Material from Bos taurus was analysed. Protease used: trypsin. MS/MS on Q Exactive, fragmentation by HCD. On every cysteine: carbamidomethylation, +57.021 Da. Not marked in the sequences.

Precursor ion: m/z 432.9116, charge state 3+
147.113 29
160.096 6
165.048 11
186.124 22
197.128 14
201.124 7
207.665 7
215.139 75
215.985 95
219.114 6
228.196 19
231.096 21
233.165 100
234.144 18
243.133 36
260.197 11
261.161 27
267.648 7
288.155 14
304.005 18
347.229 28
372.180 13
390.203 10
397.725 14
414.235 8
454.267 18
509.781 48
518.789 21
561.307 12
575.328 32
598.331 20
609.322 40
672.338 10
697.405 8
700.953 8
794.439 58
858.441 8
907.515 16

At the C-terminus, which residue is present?
The residue is lysine (K).

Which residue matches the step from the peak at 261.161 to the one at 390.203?
Observed 129.042, residue mass 129.043, matched to glutamate (E).

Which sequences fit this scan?
FLEIGKFDLSK (99%)

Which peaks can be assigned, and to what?
147.113 y1+
186.124 internal GK
201.124 internal LS
215.139 internal LE-CO
233.165 a2+
234.144 y2+
243.133 internal LE
261.161 b2+
347.229 y3+
390.203 b3+
397.725 y7++
454.267 y8++
509.781 y9-H2O++
518.789 y9++
575.328 y10++
609.322 y5+
794.439 y7+
907.515 y8+

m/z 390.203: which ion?
That peak, m/z 390.203, is b3+: the first 3 residues (FLE), charge 1+.